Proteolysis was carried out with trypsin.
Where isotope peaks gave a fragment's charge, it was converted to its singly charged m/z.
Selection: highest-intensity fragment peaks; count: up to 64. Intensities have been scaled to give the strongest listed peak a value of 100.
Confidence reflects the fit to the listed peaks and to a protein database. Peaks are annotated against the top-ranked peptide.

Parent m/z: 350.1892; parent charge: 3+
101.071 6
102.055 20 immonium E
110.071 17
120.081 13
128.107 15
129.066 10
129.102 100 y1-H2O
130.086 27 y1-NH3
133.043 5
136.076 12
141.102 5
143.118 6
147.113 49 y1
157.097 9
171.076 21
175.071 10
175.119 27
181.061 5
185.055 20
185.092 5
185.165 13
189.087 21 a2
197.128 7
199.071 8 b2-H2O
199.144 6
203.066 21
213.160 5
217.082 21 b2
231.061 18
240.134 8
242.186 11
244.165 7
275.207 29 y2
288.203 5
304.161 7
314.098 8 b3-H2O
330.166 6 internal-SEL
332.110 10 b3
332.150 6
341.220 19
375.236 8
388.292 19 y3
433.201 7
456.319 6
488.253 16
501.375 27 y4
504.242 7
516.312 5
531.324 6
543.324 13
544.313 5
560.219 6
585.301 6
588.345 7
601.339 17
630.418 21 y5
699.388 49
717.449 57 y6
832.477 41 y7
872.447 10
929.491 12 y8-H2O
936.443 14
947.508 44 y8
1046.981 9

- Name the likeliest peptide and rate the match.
  TDDSELIKK [0.99]

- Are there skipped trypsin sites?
  Yes, 1; the enzyme did not cut after K8.

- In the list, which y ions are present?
  y1, y2, y3, y4, y5, y6, y7 and y8.

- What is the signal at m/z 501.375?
  The ion y4 gives the peak at m/z 501.375; it corresponds to the last 4 residues (LIKK), charge 1+.